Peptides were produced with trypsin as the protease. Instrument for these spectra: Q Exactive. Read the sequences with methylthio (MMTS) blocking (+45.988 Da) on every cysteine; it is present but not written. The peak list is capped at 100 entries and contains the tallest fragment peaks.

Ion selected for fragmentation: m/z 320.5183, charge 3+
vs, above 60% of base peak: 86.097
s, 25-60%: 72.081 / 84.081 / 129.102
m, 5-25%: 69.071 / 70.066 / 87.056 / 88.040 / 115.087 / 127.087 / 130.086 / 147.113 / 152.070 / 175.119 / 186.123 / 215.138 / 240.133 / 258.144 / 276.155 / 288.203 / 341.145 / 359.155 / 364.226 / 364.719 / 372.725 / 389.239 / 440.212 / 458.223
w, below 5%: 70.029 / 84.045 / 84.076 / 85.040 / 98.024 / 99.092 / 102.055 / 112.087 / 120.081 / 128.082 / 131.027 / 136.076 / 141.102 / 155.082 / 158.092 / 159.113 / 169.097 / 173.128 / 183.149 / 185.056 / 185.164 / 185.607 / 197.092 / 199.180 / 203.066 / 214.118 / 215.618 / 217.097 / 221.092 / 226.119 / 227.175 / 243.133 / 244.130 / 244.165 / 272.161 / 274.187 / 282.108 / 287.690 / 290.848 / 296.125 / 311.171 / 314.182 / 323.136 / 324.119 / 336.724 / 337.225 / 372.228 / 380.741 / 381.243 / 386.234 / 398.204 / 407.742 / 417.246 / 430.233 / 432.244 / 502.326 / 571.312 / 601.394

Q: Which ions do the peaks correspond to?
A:
mz,ion
72.081,imm. V
84.045,imm. E-H2O
84.081,imm. K-NH3
86.097,imm. L/I
88.040,a1
102.055,imm. E
129.102,y1-H2O
130.086,y1-NH3
147.113,y1
199.180,int. II-CO
203.066,a2
215.138,int. IE-CO
227.175,int. II
243.133,int. IE
244.130,int. DK
258.144,y2-H2O
276.155,y2
341.145,b3-H2O
359.155,b3
389.239,y3
440.212,b4-H2O
458.223,b4
502.326,y4
571.312,b5
601.394,y5

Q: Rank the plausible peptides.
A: DDKVIIEK, probability 98%

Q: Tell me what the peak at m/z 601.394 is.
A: The identity of the m/z 601.394 peak is y5: the last 5 residues (VIIEK), charge 1+.

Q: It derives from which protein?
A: Cell division control protein 42 (CDC42, P19073), residues 121 to 128.

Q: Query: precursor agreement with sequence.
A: The error is -0.5 ppm relative to the theoretical m/z of 320.5184.